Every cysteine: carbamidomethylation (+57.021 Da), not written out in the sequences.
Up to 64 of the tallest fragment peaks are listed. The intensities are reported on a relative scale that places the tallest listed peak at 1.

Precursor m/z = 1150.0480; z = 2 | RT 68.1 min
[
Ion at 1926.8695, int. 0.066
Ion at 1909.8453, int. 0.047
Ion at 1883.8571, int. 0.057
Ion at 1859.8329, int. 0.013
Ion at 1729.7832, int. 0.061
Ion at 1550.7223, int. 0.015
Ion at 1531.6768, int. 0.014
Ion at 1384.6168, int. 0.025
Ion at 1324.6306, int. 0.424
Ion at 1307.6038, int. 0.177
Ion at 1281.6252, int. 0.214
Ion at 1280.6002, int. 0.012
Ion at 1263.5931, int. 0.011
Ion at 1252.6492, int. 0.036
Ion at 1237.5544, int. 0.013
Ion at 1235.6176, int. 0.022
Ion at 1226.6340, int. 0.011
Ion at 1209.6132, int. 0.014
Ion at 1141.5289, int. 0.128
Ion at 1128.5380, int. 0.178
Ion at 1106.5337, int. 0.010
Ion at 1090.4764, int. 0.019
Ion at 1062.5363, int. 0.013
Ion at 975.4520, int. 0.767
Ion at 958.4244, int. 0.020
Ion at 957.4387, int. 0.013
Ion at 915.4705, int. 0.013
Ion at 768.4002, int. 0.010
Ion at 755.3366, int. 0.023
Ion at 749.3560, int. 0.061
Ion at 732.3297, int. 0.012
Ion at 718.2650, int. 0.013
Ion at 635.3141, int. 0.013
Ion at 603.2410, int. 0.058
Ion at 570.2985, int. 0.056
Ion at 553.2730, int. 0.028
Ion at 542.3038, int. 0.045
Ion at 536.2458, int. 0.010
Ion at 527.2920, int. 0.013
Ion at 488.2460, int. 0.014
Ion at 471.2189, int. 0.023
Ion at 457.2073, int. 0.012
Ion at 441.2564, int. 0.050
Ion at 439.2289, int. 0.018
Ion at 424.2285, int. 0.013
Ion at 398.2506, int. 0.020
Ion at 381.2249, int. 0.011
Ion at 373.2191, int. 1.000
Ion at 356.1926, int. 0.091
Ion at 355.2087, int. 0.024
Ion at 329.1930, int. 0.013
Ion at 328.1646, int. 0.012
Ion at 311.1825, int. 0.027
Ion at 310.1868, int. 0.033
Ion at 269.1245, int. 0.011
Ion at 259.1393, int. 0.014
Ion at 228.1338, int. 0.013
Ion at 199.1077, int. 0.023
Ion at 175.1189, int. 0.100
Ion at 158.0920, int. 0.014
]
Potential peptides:
1. [Carbamyl]-ALGREPTFFFDPENFDPTR (99%)
Elemental formula: C105H147N27O32; Precursor mass error: +4.7 ppm; Cleavages seen: 13 of 18; From protein: Cholesterol side-chain cleavage enzyme, mitochondrial (CYP11A1, P05108); Protein positions: 421-439; Organism: Homo sapiens
Peak identities:
- y1-17, 158.0920
- y1, 175.1189
- internal PT, 199.1077
- b2, 228.1338
- y2-17, 259.1393
- y3-18, 355.2087
- y3-17, 356.1926
- y3, 373.2191
- b4-17, 424.2285
- b4, 441.2564
- y4-17, 471.2189
- y4, 488.2460
- a5, 542.3038
- b5-17, 553.2730
- b5, 570.2985
- internal PENFD, 603.2410
- y5, 635.3141
- y6-17, 732.3297
- y6, 749.3560
- internal PTFFFD, 755.3366
- b7, 768.4002
- b8, 915.4705
- y8-18, 957.4387
- y8-17, 958.4244
- y8, 975.4520
- b9, 1062.5363
- y9, 1090.4764
- precursor-17^2+, 1141.5289
- b10, 1209.6132
- y10, 1237.5544
- b11-17, 1307.6038
- b11, 1324.6306
- y11, 1384.6168
- y12, 1531.6768
- b13, 1550.7223
- y14, 1729.7832
- b16-17, 1909.8453
- b16, 1926.8695

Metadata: Species sampled: Homo sapiens. Conditions of this sample: clinical group: histologically normal; time: fetal; material: testis; extract: basic reversed-phase peptide fractionation; method: basic reversed-phase fractionation, LTQ Orbitrap Elite; fraction: 23. Precursor fragmentation: HCD.